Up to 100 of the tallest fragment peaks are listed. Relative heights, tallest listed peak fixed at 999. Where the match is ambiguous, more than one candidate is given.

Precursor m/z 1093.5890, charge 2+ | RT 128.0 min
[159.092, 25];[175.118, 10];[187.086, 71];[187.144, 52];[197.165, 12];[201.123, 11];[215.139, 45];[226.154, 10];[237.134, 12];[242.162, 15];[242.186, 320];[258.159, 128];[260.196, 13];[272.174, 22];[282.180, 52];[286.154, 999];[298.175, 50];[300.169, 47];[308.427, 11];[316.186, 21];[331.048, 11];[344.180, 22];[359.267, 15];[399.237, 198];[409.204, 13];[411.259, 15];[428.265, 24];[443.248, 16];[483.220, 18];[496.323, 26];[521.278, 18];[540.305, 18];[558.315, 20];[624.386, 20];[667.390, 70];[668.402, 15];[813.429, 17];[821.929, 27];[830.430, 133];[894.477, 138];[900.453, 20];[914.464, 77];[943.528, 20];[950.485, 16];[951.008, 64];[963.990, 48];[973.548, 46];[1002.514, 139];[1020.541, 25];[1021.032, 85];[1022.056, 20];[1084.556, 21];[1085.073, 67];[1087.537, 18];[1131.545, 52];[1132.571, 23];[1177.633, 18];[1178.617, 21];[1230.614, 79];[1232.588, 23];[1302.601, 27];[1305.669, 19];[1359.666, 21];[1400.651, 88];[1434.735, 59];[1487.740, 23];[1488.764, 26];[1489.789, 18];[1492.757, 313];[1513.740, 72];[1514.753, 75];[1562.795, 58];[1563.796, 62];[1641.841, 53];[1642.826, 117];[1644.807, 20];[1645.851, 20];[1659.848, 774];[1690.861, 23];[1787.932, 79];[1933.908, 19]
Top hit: VWIKPGAEQSFLYGNHVLK
Conf.: 0.99
Runners-up: none found
Modifications: none
Mass error: -2.3 ppm
Backbone bonds with an ion: 12 of 18
Source protein: 60S ribosome subunit biogenesis protein NIP7 homolog (NIP7, Q9Y221)
Organism: Homo sapiens
Observed mass: 2185.163 Da
Residues whose order the peaks leave open: V1-W2, G6-A7, E8-Q9, S10-F11, L12-Y13, G14-N15
Matched peaks: 159.092 [imm(W)], 226.154 [internal KP], 237.134 [internal HV], 242.186 [y2-H2O+], 258.159 [a2+], 260.196 [y2+], 272.174 [internal WI-CO], 286.154 [b2+], 300.169 [internal WI], 359.267 [y3+], 399.237 [b3+], 428.265 [internal WIK], 483.220 [internal PGAEQ], 496.323 [y4+], 624.386 [b5+], 667.390 [y6+], 813.429 [y7-NH3+], 821.929 [y15-NH3++], 830.430 [y15++], 894.477 [y16++], 914.464 [b16++], 943.528 [y8+], 951.008 [y17++], 963.990 [b17++], 1020.541 [b18++], 1085.073 [precursor-NH3++], 1177.633 [y10+], 1434.735 [y12+], 1487.740 [y13-H2O+], 1488.764 [y13-NH3+], 1562.795 [y14+], 1563.796 [y14+ iso1], 1641.841 [y15-H2O+], 1642.826 [y15-NH3+], 1659.848 [y15+], 1690.861 [b15+], 1787.932 [y16+]

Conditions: The analysed material came from Homo sapiens. Digestion was done with trypsin. For these spectra the fragmentation method was HCD.